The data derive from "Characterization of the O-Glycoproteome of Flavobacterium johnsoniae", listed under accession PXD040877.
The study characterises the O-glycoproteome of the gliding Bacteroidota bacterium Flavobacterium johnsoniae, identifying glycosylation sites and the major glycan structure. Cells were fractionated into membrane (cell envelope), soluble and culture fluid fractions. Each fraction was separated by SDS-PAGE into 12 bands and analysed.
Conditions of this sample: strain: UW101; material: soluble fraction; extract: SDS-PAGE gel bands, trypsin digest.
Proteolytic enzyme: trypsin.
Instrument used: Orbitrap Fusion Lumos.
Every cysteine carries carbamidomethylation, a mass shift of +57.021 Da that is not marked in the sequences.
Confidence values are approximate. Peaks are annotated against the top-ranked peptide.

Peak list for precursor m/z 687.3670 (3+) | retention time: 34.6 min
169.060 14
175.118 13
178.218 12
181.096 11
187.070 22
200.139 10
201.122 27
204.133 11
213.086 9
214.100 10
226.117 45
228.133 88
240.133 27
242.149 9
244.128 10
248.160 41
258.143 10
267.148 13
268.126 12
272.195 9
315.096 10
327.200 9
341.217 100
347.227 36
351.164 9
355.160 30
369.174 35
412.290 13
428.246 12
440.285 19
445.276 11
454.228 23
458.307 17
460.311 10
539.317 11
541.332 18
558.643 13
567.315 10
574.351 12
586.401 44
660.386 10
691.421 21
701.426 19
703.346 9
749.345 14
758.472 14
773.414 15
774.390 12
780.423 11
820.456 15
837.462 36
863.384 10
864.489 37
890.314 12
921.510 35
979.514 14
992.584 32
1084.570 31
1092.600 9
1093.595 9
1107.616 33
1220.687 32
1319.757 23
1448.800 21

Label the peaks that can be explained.
m/z 586.40: y(5)
m/z 701.43: y(6) +D
m/z 864.49: y(7) +Y
m/z 992.58: y(8) +K
m/z 1107.62: y(9) +D
m/z 1220.69: y(10) +I
m/z 1319.76: y(11) +V
m/z 660.39: y(11)²⁺
m/z 1448.80: y(12) +E
m/z 837.46: y(14)²⁺ +PQ
m/z 187.07: b(2) +EG
m/z 200.14: y(3)-NH3²⁺
m/z 780.42: y(13)-NH3²⁺
m/z 169.06: b(2)-H2O
m/z 268.13: b(3)-H2O
m/z 369.17: b(4)-H2O
m/z 258.14: a(3)
m/z 355.16: internal PQE
m/z 454.23: internal PQEV
m/z 567.32: internal PQEVI

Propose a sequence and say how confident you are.
EGVTPQEVIDKYDGIIRK
Confidence: firm, 99%

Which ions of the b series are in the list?
b2.

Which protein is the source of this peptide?
Methionine--tRNA ligase (metG, A5FLM7), residues 67 to 84.

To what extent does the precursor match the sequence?
We calculate m/z 687.3723, so the error is -7.7 ppm.